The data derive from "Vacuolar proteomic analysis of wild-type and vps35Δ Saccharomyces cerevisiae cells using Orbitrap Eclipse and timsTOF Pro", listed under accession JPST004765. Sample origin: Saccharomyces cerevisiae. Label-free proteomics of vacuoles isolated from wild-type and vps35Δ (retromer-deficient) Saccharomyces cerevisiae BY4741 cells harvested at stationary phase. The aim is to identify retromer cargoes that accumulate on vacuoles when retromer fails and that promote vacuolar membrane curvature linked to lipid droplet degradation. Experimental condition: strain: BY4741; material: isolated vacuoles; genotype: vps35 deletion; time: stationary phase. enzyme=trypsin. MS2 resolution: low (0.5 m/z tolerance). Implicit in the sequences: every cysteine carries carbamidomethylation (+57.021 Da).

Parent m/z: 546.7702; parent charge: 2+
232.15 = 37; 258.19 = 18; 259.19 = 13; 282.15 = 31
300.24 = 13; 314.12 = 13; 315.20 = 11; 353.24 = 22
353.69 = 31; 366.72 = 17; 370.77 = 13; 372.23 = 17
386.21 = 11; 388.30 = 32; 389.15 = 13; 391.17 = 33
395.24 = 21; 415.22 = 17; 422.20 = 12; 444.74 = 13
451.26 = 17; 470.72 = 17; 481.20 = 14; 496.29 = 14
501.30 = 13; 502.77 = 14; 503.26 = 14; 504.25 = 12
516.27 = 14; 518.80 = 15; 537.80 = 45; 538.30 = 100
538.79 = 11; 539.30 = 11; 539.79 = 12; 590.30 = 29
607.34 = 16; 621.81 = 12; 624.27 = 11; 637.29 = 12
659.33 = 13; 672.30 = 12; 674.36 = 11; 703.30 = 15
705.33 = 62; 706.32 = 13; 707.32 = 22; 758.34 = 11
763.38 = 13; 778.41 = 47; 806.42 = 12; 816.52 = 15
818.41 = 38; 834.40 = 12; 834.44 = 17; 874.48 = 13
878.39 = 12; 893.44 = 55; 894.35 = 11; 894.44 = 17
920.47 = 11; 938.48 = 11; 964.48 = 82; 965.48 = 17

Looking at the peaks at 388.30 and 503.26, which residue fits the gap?
Here the gap is 114.96, a match for aspartate (D) with its residue mass of 115.03.

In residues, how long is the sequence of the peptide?
Residues: 10.

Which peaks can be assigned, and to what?
y3 +LQK = 388.30 | y4 +D = 503.26 | y7 +GSM = 778.41 | y8 +D = 893.44 | y9 +A = 964.48 | b3 +KAD = 315.20 | b4 +G = 372.23 | b6 +SM = 590.30 | b7 +D = 705.33 | b8 +L = 818.41 | y2-NH3 = 258.19 | parent-H2O 2+ = 537.80 | b7 isotope = 706.32 | y8 isotope = 894.35 | y9 isotope = 965.48

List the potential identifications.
{"KADGSMDLQK": "almost certain, 99%"}

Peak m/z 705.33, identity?
Ion: b7. m/z: 705.33. Corresponds to the first 7 residues (KADGSMD), charge 1+.